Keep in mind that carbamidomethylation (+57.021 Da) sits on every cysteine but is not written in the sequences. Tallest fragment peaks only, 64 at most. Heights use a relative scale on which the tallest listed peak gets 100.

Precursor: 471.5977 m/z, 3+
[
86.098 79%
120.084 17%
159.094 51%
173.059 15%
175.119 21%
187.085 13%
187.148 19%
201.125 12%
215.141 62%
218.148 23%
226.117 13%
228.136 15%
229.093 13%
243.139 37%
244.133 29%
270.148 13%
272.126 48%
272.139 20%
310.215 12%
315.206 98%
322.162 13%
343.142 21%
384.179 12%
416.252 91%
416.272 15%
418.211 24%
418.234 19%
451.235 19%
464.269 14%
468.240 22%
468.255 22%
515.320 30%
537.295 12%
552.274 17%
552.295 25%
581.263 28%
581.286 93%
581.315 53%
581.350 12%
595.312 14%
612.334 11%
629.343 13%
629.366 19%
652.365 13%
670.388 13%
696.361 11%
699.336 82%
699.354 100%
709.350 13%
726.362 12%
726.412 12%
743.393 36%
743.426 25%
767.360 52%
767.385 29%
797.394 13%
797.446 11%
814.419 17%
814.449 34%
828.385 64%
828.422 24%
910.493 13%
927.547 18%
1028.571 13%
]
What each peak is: 86.098: immonium L/I, 173.059: b2, 201.125: y2-NH3, 218.148: y2, 244.133: a3, 270.148: int(TPA), 272.126: b3, 315.206: y3, 416.252: y4, 464.269: y9 2+, 468.240: b5-H2O, 515.320: y5, 612.334: y6-NH3, 629.366: y6, 652.365: b7-H2O, 670.388: b7, 743.393: y7, 767.385: b8-NH3, 814.449: y8, 910.493: y9-NH3, 927.547: y9, 1028.571: y10
ID: DGVLTLANNVTPAK [confident]
Modifications: none; Elemental formula: C61H105N17O21; Backbone bonds with an ion: 11 of 13; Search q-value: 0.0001; Organism: Homo sapiens; Order not shown by the fragments: D1-G2, A13-K14

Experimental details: Species of origin: Homo sapiens. Deep one-shot shotgun proteome profiling of an adult human dermal fibroblast cell line using a two-meter monolithic silica C18 capillary column without prefractionation. Triplicate measurements were merged to build a customised protein database for a project on iPS cells. Cleaved with trypsin. The mass spectrometer used for acquisition was TripleTOF 5600.